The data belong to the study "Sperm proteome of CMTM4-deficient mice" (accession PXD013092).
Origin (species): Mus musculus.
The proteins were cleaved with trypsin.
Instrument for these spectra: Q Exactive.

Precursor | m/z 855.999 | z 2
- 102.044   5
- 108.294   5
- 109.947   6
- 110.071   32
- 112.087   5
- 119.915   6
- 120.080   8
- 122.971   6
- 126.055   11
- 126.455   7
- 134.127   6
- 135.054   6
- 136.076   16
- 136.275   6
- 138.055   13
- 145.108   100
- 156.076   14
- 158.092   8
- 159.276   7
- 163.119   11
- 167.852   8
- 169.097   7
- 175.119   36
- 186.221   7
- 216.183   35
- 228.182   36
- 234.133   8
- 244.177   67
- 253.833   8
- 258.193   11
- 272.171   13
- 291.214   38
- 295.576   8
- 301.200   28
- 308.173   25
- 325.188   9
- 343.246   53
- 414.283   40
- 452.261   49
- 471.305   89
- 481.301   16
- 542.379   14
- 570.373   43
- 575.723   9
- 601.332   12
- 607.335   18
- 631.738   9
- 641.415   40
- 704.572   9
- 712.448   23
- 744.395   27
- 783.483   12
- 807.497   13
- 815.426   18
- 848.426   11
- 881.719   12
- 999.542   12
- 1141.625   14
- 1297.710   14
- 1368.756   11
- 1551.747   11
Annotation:
m/z 110.071: immonium H
m/z 136.076: immonium Y
m/z 145.108: intact tag
m/z 156.076: y1
m/z 216.183: a1
m/z 244.177: b1
m/z 308.173: internal LGH
m/z 343.246: b2
m/z 414.283: b3
m/z 471.305: b4
m/z 542.379: a5
m/z 570.373: b5
m/z 641.415: b6
m/z 1141.625: y9
m/z 1297.710: y11
m/z 1368.756: y12
Ranked matches:
- [iTRAQ4plex]-VVAGVATALGHK[iTRAQ4plex]YH - 90%
- [iTRAQ4plex]-VVAGVAATLGHK[iTRAQ4plex]YH - 5%
Two adjacent residues could be the other way round.
Elemental formula: C73[13C]6H127N21[15N]2O19
Monoisotopic mass: 1709.9821 Da
Intensity explained: 51%
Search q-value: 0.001
From protein: Beta-globin (Hbbt1, A8DUP7)
Observed mass: 1709.983 Da